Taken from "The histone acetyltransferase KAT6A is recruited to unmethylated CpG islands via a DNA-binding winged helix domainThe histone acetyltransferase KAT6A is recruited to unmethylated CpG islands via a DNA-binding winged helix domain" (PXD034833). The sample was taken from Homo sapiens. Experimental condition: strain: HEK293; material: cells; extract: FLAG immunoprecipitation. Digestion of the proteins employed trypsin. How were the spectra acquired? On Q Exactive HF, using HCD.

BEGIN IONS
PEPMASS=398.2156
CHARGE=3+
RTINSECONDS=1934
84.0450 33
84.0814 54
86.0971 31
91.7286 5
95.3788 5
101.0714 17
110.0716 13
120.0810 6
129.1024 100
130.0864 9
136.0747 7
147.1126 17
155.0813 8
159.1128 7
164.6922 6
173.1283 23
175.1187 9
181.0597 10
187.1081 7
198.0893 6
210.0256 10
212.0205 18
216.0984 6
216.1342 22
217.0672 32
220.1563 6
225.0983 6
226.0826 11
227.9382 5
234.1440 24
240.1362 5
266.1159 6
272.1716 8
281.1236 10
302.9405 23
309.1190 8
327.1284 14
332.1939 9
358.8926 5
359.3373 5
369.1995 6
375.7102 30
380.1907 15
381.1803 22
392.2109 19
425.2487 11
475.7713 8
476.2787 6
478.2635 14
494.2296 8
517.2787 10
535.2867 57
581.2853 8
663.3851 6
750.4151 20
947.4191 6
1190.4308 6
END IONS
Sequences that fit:
1) QNTVSKGPFSK (prob. 99%)
Formula: C52H85N15O17 | Precursor mass error: +0.2 ppm | Intensity explained: 58% | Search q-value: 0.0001 | From protein: Histone acetyltransferase KAT6A (KAT6A, Q92794) | Protein positions: 345-355 | Protein's organism: Homo sapiens | Residues the ladder does not order: Q1-N2, P8-F9
Peak assignments:
mz,ion
84.0450,imm Q-NH3
84.0814,imm K-NH3
101.0714,a1
120.0810,imm F
129.1024,y1-H2O
130.0864,y1-NH3
147.1126,y1
216.1342,y2-H2O
225.0983,b2-H2O
226.0826,b2-NH3
234.1440,y2
327.1284,b3-NH3
332.1939,y6++
375.7102,y7++
392.2109,parent-H2O+++
425.2487,y8++
475.7713,y9++
478.2635,y4
517.2787,y5-H2O
535.2867,y5
663.3851,y6
750.4151,y7